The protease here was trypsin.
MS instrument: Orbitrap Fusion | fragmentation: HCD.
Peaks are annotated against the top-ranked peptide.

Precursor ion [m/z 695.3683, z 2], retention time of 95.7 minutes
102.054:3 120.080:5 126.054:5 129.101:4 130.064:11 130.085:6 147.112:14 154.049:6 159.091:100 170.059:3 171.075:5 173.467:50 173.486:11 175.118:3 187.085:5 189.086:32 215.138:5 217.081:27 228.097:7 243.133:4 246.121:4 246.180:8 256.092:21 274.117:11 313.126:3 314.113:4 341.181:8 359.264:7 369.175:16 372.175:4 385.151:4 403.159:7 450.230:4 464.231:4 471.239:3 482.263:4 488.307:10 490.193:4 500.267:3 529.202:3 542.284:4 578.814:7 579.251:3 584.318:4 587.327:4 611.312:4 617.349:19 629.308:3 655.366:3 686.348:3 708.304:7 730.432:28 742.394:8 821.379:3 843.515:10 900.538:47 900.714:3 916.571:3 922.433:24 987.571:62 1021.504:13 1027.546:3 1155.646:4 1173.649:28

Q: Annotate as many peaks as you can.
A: 147.112 y1 +K | 246.180 y2 +V | 359.264 y3 +L | 488.307 y4 +E | 617.349 y5 +E | 730.432 y6 +L | 843.515 y7 +L | 900.538 y8 +G | 987.571 y9 +S | 1173.649 y10 +W | 587.327 y10^2+ | 217.081 b2 +SE | 403.159 b3 +W | 490.193 b4 +S | 129.101 y1-18 | 130.085 y1-17 | 1155.646 y10-18 | 578.814 y10-17^2+ | 385.151 b3-18 | 529.202 b5-18 | 189.086 a2 | 215.138 internal LE-28 | 243.133 internal LE | 246.121 internal WS-28 | 274.117 internal WS | 372.175 internal LEE | 102.054 imm E | 159.091 imm W

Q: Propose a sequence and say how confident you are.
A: SEWSGLLEELVK
Estimated confidence: firm